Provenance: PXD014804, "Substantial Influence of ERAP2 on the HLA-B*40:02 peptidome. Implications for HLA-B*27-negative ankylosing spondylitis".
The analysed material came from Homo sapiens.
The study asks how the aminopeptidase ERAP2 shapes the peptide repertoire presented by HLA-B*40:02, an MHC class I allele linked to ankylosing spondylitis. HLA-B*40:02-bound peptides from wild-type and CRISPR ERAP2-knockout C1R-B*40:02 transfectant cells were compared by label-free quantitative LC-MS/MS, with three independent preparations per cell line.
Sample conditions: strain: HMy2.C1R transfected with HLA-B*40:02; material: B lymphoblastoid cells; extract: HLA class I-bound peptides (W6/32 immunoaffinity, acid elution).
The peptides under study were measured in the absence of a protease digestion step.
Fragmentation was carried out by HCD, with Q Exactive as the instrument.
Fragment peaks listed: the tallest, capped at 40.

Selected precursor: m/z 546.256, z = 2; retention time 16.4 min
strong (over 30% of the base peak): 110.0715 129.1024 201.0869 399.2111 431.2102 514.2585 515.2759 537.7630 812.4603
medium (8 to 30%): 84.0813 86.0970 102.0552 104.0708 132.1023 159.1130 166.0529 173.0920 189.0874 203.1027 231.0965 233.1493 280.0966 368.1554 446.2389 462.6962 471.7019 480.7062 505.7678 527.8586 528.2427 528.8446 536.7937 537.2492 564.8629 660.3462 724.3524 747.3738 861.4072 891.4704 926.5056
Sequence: TEHM(ox)KESTL (0.99)
Modifications: oxidation on M4 | Theoretical neutral mass: 1090.4965 Da | Explained intensity: 51% | Cleavages seen: 4 of 8 | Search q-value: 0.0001 | Precursor neutral mass: 1090.497 Da | Residues the ladder does not order: T1-E2, M4-S7
Ions assigned: 84.0813 immonium K-NH3, 86.0970 immonium L/I, 102.0552 immonium E, 110.0715 immonium H, 132.1023 y1, 203.1027 a2, 231.0965 b2, 233.1493 y2, 368.1554 b3, 399.2111 y7-CH4SO^2+, 431.2102 y7^2+, 471.7019 b8-H2O^2+, 480.7062 b8^2+, 514.2585 p-CH4SO^2+, 537.2492 p-H2O^2+, 724.3524 y6, 861.4072 y7